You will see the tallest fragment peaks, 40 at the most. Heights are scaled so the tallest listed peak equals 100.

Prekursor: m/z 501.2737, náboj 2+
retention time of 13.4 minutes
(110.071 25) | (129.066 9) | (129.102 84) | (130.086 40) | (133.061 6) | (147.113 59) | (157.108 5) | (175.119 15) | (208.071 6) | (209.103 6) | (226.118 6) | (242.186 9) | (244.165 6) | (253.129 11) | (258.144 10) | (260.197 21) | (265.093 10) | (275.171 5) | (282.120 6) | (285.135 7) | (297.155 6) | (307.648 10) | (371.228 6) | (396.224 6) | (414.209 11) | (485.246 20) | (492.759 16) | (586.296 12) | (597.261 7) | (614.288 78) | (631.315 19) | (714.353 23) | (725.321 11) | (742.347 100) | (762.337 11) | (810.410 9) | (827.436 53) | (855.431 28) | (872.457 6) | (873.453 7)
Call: RQEAEQLK [confident, 99%]
PTMs: none; Elemental formula: C41H72N14O15; Precursor mass error: +2.7 ppm; Bond coverage: 5 of 7; Residues whose order the peaks leave open: R1-E3
Peaks accounted for:
147.113,y1+
260.197,y2+
414.209,b3+
485.246,b4+
614.288,b5+
307.648,b5++
742.347,b6+
855.431,b7+
129.102,y1-H2O+
130.086,y1-NH3+
242.186,y2-H2O+
371.228,y3-NH3+
597.261,b5-NH3+
725.321,b6-NH3+
586.296,a5+
714.353,a6+
827.436,a7+
492.759,precursor-NH3++

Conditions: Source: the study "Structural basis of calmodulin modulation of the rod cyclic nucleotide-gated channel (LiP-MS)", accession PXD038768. The biological material was derived from Bos taurus. The sample: material: rod outer segment membranes. Protease: trypsin. Acquisition: HCD on Orbitrap Exploris 480.